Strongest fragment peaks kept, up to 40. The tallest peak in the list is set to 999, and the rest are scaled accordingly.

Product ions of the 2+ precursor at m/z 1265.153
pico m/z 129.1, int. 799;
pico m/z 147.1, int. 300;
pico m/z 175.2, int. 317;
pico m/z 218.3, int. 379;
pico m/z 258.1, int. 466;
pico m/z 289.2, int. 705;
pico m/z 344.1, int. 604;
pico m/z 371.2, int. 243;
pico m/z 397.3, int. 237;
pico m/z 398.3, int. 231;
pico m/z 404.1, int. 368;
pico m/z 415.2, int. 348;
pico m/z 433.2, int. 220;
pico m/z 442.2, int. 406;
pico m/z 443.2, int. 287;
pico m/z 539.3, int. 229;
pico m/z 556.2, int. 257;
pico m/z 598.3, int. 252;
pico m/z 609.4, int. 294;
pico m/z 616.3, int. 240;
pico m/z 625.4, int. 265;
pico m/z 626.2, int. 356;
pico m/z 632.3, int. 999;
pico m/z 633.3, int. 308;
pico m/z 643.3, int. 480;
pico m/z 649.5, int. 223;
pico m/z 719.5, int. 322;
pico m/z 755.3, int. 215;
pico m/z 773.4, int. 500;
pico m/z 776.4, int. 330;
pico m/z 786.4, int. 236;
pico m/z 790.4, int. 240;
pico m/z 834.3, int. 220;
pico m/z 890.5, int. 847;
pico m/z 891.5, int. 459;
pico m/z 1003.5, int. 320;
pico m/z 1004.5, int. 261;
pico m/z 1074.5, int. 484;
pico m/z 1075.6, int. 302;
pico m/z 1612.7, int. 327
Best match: GAELANSFKPDVIIALGGGSPMDAAK
Match confidence: secure
Chemical formula: C111H181N29O36S
Theoretical neutral mass: 2528.2945 Da
Bonds covered: 17 of 25
Neutral mass: 2528.291 Da
Matched peaks:
| m/z | ion |
|---|---|
| 129.1 | b2+ |
| 147.1 | y1+ |
| 218.3 | y2+ |
| 258.1 | b3+ |
| 289.2 | y3+ |
| 371.2 | b4+ |
| 404.1 | y4+ |
| 442.2 | b5+ |
| 539.3 | b6-NH3+ |
| 556.2 | b6+ |
| 625.4 | b7-H2O+ |
| 626.2 | b7-NH3+ |
| 632.3 | y6+ |
| 633.3 | y6+ isotope |
| 643.3 | b7+ |
| 719.5 | y7+ |
| 773.4 | b8-NH3+ |
| 776.4 | y8+ |
| 790.4 | b8+ |
| 890.5 | y10+ |
| 891.5 | y10+ isotope |
| 1003.5 | y11+ |
| 1074.5 | y12+ |
| 1075.6 | y12+ isotope |

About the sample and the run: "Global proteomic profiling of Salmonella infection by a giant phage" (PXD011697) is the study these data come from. The origin of the sample is Salmonella phage SPN3US. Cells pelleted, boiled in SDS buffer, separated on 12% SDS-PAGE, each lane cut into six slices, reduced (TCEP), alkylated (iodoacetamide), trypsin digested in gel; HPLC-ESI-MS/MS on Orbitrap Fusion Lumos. Conditions of this sample: material: cells; medium: M9CA medium with glucose. Enzymatic digestion was performed using trypsin. Acquisition instrument: Orbitrap Fusion Lumos. Fragment tolerance: 0.5 m/z.